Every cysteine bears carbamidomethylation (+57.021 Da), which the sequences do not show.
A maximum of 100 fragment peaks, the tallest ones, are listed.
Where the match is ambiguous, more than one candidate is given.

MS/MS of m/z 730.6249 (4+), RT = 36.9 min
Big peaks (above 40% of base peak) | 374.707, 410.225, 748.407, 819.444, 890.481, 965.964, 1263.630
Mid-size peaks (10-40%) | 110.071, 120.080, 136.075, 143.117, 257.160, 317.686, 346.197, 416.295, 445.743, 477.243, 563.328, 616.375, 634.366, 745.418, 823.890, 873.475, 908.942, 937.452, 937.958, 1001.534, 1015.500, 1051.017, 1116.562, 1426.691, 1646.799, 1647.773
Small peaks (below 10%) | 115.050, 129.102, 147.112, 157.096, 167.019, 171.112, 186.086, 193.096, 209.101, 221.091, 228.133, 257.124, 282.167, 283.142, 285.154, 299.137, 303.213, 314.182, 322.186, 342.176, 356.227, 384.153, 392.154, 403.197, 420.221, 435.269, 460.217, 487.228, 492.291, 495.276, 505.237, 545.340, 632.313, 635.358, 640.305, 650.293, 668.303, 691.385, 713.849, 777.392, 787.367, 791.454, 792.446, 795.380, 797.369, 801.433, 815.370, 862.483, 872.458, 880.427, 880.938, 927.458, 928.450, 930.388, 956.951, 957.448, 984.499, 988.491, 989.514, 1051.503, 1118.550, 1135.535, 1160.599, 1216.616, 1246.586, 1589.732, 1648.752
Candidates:
1) HALIGAAGGAAVGGGIGYYFDQQEAELRK (99%)
PTMs: none; Formula: C130H199N37O40; Theoretical neutral mass: 2918.4675 Da; Precursor error: +1.0 ppm; Species: Vibrio cholerae; Precursor neutral mass: 2918.470 Da
Matched peaks: 748.407 b9, 890.481 b11, 965.964 y17^2+, 819.444 b10, 410.225 b10^2+, 374.707 b9^2+, 1263.630 y10, 346.197 b8^2+, 823.890 y13^2+, 563.328 b6, 136.075 immonium Y, 1426.691 y11, 1001.534 y8, 1116.562 y9, 317.686 b7^2+, 1015.500 y18^2+, 937.958 y16^2+ iso1, 143.117 internal IG-28, 634.366 b7, 616.375 y5, 745.418 y6, 445.743 b11^2+, 937.452 y16^2+, 873.475 y7, 416.295 y3, 120.080 immonium F, 1051.017 y19^2+, 110.071 immonium H, 908.942 y15^2+, 285.154 internal AVGG, 713.849 y11^2+, 322.186 b3, 303.213 y2, 691.385 b8, 795.380 y12^2+, 545.340 y4, 129.102 y1-18, 171.112 internal IG, 791.454 a10, 435.269 b4, 862.483 a11, 492.291 b5, 209.101 b2, 257.124 internal QQ, 632.313 y10^2+, 186.086 internal AGG, 984.499 y8-17, 928.450 y16-18^2+, 880.427 y14^2+, 957.448 y17-17^2+, 228.133 internal AVG, 815.370 y13-17^2+, 801.433 b10-18, 115.050 internal GG, 193.096 internal GY-28, 384.153 internal GYY, 157.096 internal VG, 495.276 b12^2+, 956.951 y17-18^2+, 282.167 b6^2+, 147.112 y1, 221.091 internal GY

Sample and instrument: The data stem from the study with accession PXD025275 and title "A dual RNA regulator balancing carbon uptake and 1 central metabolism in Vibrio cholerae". Material from Vibrio cholerae O1 biovar El Tor str. N16961 was analysed. Sample details: material: cell lysate immunoprecipitate; genotype: wild type with empty vector control; treatment: anti-FLAG pull-down; medium: LB; time: mid-log phase. enzyme=trypsin. Spectra were recorded on Q Exactive Plus using HCD fragmentation.